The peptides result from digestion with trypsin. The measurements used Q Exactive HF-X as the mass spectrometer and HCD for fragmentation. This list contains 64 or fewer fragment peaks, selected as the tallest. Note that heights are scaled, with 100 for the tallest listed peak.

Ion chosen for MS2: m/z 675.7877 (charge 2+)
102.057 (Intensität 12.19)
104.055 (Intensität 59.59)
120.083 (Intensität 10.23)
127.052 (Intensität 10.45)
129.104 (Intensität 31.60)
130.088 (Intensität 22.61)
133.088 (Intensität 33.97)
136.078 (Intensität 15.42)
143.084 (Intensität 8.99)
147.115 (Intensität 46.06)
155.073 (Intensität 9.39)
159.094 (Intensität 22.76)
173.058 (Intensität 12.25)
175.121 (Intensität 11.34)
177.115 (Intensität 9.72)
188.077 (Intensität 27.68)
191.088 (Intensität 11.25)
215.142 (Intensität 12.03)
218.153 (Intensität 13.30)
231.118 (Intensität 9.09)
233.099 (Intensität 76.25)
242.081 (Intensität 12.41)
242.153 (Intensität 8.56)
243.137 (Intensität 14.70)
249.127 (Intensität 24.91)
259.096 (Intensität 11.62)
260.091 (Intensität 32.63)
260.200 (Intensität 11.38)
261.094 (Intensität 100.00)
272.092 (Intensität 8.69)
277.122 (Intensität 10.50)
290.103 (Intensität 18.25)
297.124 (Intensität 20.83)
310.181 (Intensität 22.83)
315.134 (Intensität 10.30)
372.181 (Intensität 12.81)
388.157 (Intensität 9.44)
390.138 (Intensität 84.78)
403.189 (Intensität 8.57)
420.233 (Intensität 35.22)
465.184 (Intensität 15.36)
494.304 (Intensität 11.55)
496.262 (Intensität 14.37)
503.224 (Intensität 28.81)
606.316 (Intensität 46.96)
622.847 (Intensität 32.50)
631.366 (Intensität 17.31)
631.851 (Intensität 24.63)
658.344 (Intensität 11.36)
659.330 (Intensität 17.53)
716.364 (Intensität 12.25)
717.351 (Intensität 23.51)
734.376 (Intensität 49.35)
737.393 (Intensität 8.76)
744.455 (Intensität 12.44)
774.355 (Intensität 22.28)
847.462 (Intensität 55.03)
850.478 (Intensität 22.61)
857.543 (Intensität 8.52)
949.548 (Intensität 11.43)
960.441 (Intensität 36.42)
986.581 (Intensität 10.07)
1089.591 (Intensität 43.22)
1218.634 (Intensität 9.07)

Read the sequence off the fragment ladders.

The precursor ion at m/z 675.7877 carries charge 2+, so its neutral mass is 1349.561 Da.

Stepping through the y ions from the C-terminus, beginning from water plus a proton (19.018):
y1 147.115: +128.097 = K
y2 310.181: +163.066 = Y
y3 496.262: +186.081 = W
y4 659.330: +163.068 = Y
y5 774.355: +115.025 = D
y6 960.441: +186.086 = W
End of the y ladder to MH+: 390.13 = a gap that this step does not resolve

We read the b series from the N-terminus, starting from a proton (1.007):
b2 173.058: +172.051 = perhaps D + G (order unknown)
b3 260.091: +87.033 = S

Between the cleavages of b 260.091 and y 960.441, by the precursor mass: 131.04 = M

Combined: [gap 172.051]SMWDYWYK. These steps give only the mass of each gap.

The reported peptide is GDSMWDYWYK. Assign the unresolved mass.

172.051 = GD (calculated 172.048)
The peptide's calculated mass is 1349.539 Da.

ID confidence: 99%
Matched peaks: 104.055 Imm-M, 129.104 y1-H2O, 130.088 y1-NH3, 136.078 Imm-Y, 147.115 y1, 159.094 Imm-W, 173.058 b2, 242.081 b3-H2O, 260.091 b3, 310.181 y2, 465.184 int WDY, 496.262 y3, 659.330 y4, 774.355 y5, 960.441 y6